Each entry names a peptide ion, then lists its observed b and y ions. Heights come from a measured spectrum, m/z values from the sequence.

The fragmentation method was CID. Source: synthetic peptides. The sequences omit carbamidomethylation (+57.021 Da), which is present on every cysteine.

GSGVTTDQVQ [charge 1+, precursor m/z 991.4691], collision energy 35
374.203 = 2.0 y3
489.230 = 3.0 y4
503.246 = 2.0 b6
590.278 = 5.0 y5
618.273 = 10.0 b7
691.326 = 14.0 y6
746.332 = 18.0 b8
790.394 = 2.0 y7
845.400 = 100.0 b9
847.416 = 9.0 y8

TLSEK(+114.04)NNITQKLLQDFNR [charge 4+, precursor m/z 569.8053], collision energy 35
215.139 = 4.0 b2
421.567 = 2.0 y10 3+
436.230 = 1.0 y3
451.222 = 2.0 b7 2+
507.764 = 12.0 b8 2+
533.302 = 1.0 b13 3+
551.257 = 3.0 y4
558.288 = 2.0 b9 2+
581.322 = 2.0 y9 2+
616.003 = 3.0 y14 3+
631.846 = 46.0 y10 2+
659.017 = 2.0 y15 3+
679.316 = 3.0 y5
688.388 = 100.0 y11 2+
725.722 = 1.0 y17 3+
745.410 = 1.0 y12 2+
901.437 = 1.0 b7

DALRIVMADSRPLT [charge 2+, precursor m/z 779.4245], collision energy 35
330.202 = 2.0 y3
456.257 = 3.0 b4
569.341 = 2.0 b5
573.336 = 93.0 y5
614.827 = 19.0 b11 2+
629.850 = 2.0 y11 2+
663.353 = 3.0 b12 2+
668.409 = 3.0 b6
686.392 = 3.0 y12 2+
688.362 = 4.0 y6
719.895 = 24.0 b13 2+
721.911 = 51.0 y13 2+
759.400 = 2.0 y7
799.449 = 2.0 b7
870.487 = 11.0 b8
890.440 = 4.0 y8
985.514 = 100.0 b9
989.508 = 6.0 y9
1072.546 = 1.0 b10
1102.593 = 5.0 y10

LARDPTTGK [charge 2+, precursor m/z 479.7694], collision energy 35
147.113 = 2.0 y1
204.134 = 4.0 y2
305.182 = 6.0 y3
341.230 = 2.0 b3
387.709 = 2.0 y7 2+
406.230 = 2.0 y4
423.227 = 3.0 y8 2+
456.257 = 100.0 b4
503.282 = 70.0 y5
618.309 = 2.0 y6
654.357 = 6.0 b6
755.405 = 6.0 b7
812.426 = 7.0 b8

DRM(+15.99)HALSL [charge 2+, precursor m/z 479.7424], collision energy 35
219.134 = 21.0 y2
272.135 = 1.0 b2
278.618 = 6.0 b4 2+
314.137 = 49.0 b5 2+
332.218 = 6.0 y3
370.679 = 68.0 b6 2+
403.255 = 3.0 y4
414.195 = 100.0 b7 2+
419.171 = 3.0 b3
422.229 = 32.0 y7 2+
540.314 = 2.0 y5
556.230 = 13.0 b4
627.267 = 23.0 b5
687.349 = 1.0 y6
740.351 = 22.0 b6
827.383 = 4.0 b7

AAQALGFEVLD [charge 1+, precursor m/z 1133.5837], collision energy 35
455.261 = 3.0 b5
659.351 = 10.0 b7
679.330 = 2.0 y6
788.394 = 21.0 b8
792.414 = 8.0 y7
863.451 = 6.0 y8
887.462 = 90.0 b9
991.509 = 3.0 y9
1000.546 = 100.0 b10
1062.547 = 1.0 y10

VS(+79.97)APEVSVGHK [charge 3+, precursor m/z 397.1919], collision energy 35
147.113 = 11.0 y1
171.100 = 5.0 y3 2+
220.634 = 10.0 y4 2+
264.150 = 39.0 y5 2+
267.074 = 10.0 b2
284.172 = 7.0 y2
313.685 = 54.0 y6 2+
338.111 = 6.0 b3
341.193 = 65.0 y3
378.206 = 20.0 y7 2+
426.732 = 100.0 y8 2+
435.164 = 4.0 b4
440.262 = 38.0 y4
462.251 = 60.0 y9 2+
522.232 = 8.0 b10 2+
527.294 = 78.0 y5
545.750 = 38.0 y10 2+
564.207 = 54.0 b5
626.362 = 11.0 y6
663.275 = 7.0 b6
750.307 = 1.0 b7
755.405 = 5.0 y7
852.457 = 3.0 y8

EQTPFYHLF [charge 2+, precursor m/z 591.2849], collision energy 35
166.086 = 2.0 y1
258.108 = 5.0 b2
279.170 = 8.0 y2
359.156 = 5.0 b3
363.684 = 7.0 y5 2+
412.211 = 36.0 y6 2+
416.229 = 33.0 y3
452.203 = 5.0 b7 2+
456.209 = 4.0 b4
462.734 = 34.0 y7 2+
508.745 = 74.0 b8 2+
526.764 = 3.0 y8 2+
579.293 = 27.0 y4
603.277 = 1.0 b5
726.361 = 11.0 y5
766.341 = 3.0 b6
823.414 = 100.0 y6
903.400 = 5.0 b7
924.461 = 17.0 y7
1016.484 = 12.0 b8

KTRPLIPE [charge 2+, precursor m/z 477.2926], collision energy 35
245.113 = 89.0 y2
355.240 = 3.0 b6 2+
358.197 = 2.0 y3
386.251 = 4.0 b3
403.766 = 14.0 b7 2+
413.245 = 1.0 y7 2+
568.334 = 2.0 y5
596.388 = 3.0 b5
709.472 = 100.0 b6
724.435 = 2.0 y6
825.483 = 10.0 y7

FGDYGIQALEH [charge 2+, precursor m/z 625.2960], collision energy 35
205.097 = 5.0 b2
285.119 = 6.0 y2
320.124 = 36.0 b3
398.203 = 15.0 y3
465.738 = 3.0 y8 2+
469.241 = 37.0 y4
483.187 = 18.0 b4
523.251 = 9.0 y9 2+
540.209 = 17.0 b5
551.762 = 5.0 y10 2+
597.299 = 89.0 y5
653.293 = 37.0 b6
710.383 = 25.0 y6
767.405 = 100.0 y7
781.352 = 17.0 b7
852.389 = 11.0 b8
930.468 = 35.0 y8
965.473 = 11.0 b9
1045.495 = 16.0 y9
1094.515 = 8.0 b10
1102.516 = 9.0 y10

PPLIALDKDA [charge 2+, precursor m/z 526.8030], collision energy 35
195.113 = 2.0 b2
205.082 = 5.0 y2
281.148 = 2.0 y5 2+
308.197 = 5.0 b3
333.177 = 7.0 y3
373.208 = 2.0 y7 2+
421.281 = 13.0 b4
424.766 = 4.0 b8 2+
429.750 = 6.0 y8 2+
448.204 = 11.0 y4
478.277 = 32.0 y9 2+
482.279 = 100.0 b9 2+
492.318 = 14.0 b5
561.288 = 12.0 y5
605.402 = 16.0 b6
632.325 = 15.0 y6
720.429 = 36.0 b7
745.409 = 9.0 y7
848.524 = 17.0 b8
858.493 = 5.0 y8
955.546 = 9.0 y9